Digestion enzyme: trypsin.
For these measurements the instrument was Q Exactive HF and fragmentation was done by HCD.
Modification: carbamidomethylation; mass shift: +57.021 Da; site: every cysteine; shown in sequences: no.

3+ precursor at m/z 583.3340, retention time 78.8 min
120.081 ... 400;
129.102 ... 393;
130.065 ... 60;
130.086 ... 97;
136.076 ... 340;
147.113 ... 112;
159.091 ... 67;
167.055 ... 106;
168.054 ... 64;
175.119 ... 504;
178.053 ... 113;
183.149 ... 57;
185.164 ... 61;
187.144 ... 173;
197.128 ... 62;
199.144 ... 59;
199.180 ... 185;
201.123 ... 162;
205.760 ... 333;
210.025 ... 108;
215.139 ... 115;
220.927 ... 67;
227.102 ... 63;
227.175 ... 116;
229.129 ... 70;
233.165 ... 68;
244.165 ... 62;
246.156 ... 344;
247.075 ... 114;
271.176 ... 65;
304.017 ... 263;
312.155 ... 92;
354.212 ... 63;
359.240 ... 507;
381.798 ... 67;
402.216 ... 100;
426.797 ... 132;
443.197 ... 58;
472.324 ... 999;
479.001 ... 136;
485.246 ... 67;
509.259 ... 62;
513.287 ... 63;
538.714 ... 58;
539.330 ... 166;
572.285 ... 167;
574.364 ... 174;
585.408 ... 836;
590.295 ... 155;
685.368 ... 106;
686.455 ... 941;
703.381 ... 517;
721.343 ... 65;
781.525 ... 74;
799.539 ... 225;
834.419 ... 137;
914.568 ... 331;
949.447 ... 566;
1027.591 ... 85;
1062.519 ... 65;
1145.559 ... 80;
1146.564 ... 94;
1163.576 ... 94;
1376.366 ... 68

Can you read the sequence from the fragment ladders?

A precursor at m/z 583.3340 with charge 3+ means a neutral mass of 1746.980 Da.

The y series is read from the C-terminus and starts from water plus a proton (19.018):
y1 175.119: +156.101 = R
y2 246.156: +71.037 = A
y3 359.240: +113.084 = L/I
y4 472.324: +113.084 = L/I
y5 585.408: +113.084 = L/I
y6 686.455: +101.047 = T
y7 799.539: +113.084 = L/I
y8 914.568: +115.029 = D
Going from the last y ion to the whole peptide (MH+): 833.42 = an open gap

b series (read from the N-terminus; start 1.007, a proton):
b(n) 271.176: +270.169 = an open gap
b(n) 402.216: +131.040 = M
b(n) 590.295: +188.079 = a gap that fits G + M, or S + T (order open)
b(n) 703.381: +113.086 = L/I
b(n) 834.419: +131.038 = M
b(n) 949.447: +115.028 = D
b(n) 1163.576: +214.129 = a gap that fits L/I + T (order open)

Result: <270.169>M<188.079>LMDLTLLLAR, incomplete where a mass is shown. L stands for leucine or isoleucine, which have the same mass.

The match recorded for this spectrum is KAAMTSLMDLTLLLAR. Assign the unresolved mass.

270.169 = KAA (calculated 270.169)
188.079 = TS (calculated 188.080)
The whole peptide comes to 1746.974 Da, against 1746.980 measured.

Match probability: 99%
Peak assignments: 472.324 is y4; 686.455 is y6; 585.408 is y5; 949.447 is b9; 703.381 is b7; 359.240 is y3; 175.119 is y1; 246.156 is y2; 914.568 is y8; 799.539 is y7; 199.180 is internal LL-CO; 187.144 is internal LT-CO; 572.285 is b6-H2O; 201.123 is internal SL; 590.295 is b6; 834.419 is b8; 227.175 is internal LL; 215.139 is internal LT; 247.075 is internal MD; 685.368 is b7-H2O; 402.216 is b4; 1146.564 is b11-H2O iso1; 1163.576 is b11; 1027.591 is y9-H2O; 1145.559 is b11-H2O; 781.525 is y7-H2O; 229.129 is y2-NH3; 271.176 is b3; 197.128 is internal LT-H2O